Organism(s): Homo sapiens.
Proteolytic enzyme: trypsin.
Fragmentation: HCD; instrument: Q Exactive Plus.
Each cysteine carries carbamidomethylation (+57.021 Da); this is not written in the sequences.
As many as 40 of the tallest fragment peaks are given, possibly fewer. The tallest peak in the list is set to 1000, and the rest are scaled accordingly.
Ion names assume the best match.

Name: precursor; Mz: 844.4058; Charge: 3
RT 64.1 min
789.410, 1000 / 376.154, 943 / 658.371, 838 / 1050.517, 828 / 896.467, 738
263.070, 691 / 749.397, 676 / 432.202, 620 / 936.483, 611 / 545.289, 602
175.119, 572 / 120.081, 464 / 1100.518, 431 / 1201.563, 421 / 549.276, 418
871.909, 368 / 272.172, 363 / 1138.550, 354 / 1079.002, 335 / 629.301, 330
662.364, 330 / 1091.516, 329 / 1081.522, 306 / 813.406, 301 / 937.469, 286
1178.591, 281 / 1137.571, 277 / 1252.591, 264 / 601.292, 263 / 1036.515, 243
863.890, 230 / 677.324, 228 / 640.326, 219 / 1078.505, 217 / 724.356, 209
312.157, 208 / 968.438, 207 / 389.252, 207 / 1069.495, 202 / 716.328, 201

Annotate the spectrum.
175.119 [y1 +R]; 272.172 [y2 +P]; 432.202 [y3 +C]; 545.289 [y4 +L]; 658.371 [y5 +L]; 789.410 [y6 +M]; 936.483 [y7 +F]; 1050.517 [y8 +N]; 1178.591 [y9 +Q]; 640.326 [y10^2 +T]; 724.356 [b7]; 968.438 [b9 +N(+0.98)E]; 1081.522 [b10 +L]; 1138.550 [b11 +G]; 1252.591 [b12 +N]; 677.324 [b13^2 +T]; 871.909 [b16^2 +QNF]; 120.081 [F immonium]

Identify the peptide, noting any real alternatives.
#1 DTGTVHLN(+0.98)ELGNTQNFMLLCPR [90%]